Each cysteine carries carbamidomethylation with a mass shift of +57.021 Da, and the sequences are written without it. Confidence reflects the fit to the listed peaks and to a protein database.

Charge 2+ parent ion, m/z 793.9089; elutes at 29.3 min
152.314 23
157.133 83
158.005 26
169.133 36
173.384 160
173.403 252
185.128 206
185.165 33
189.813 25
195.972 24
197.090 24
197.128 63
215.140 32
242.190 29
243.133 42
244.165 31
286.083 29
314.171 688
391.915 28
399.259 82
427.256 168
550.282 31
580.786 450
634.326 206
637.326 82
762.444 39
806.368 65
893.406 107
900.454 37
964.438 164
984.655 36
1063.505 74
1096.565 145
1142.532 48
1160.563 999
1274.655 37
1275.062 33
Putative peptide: ALEIPVASGDPM[Oxidation]AATK (99%)
Modifications: oxidation on M12; Chemical formula: C68H115N17O24S; Explained intensity: 80%; Bonds covered: 8 of 15; Source protein: Ycf48-like protein (hcf1364, A0A0D8FQT2); Organism: Ferrimicrobium acidiphilum; Neutral mass: 1585.803 Da; Stretches of unproven order: A1-L2, G9-D10, P11-K16
Fragment assignments:
152.314 23 unknown
157.133 83 a2
158.005 26 unknown
169.133 36 internal-PV-CO
173.384 160 unknown
173.403 252 unknown
185.128 206 b2
185.165 33 unknown
189.813 25 unknown
195.972 24 unknown
197.090 24 unknown
197.128 63 internal-PV
215.140 32 internal-LE-CO
242.190 29 unknown
243.133 42 internal-LE
244.165 31 unknown
286.083 29 unknown
314.171 688 b3
391.915 28 unknown
399.259 82 a4
427.256 168 b4
550.282 31 unknown
580.786 450 y12(2+)
634.326 206 y6
637.326 82 y13(2+)
762.444 39 unknown
806.368 65 y8
893.406 107 y9
900.454 37 unknown
964.438 164 y10
984.655 36 unknown
1063.505 74 y11
1096.565 145 y12-CH4SO
1142.532 48 unknown
1160.563 999 y12
1274.655 37 unknown
1275.062 33 unknown

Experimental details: The material is from Ferrimicrobium acidiphilum DSM 19497. Recorded for this sample: run type: fraction series; strain: DSM 19497; material: cells; fraction: basic reverse phase fraction 09. enzyme=trypsin. Tandem mass spectra were obtained on Orbitrap Fusion by means of HCD fragmentation.